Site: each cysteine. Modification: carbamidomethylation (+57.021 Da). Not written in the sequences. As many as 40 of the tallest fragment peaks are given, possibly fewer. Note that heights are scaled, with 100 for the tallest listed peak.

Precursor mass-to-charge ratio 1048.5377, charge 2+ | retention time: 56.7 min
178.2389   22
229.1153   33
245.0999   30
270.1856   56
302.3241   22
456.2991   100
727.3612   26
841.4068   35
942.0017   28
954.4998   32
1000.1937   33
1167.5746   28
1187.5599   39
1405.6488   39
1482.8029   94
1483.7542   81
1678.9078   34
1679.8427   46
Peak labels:
m/z 727.3612: y8+
m/z 841.4068: y9+
m/z 954.4998: y10+
m/z 1483.7542: y15+
m/z 270.1856: b3+
Possible sequences:
* GVIM[+15.9949]PVPAFN[+0.9840]VINGGSHAGNK, probable
Modifications: oxidation on M4 and deamidation on N10 | Elemental formula: C92H146N26O28S | Theoretical neutral mass: 2095.0521 Da | Precursor error: +4.2 ppm | Bonds covered: 5 of 20 | Measured neutral mass: 2095.061 Da | Residues whose order the peaks leave open: G1-I3, M4-V6, P7-V11, G14-K21

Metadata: Sample conditions: organism: Paraescarpia echinospica with endosymbiont; material: trophosome; setting: deep-sea cold seep. Proteins were proteolysed with trypsin. The instrument in this experiment was LTQ Orbitrap.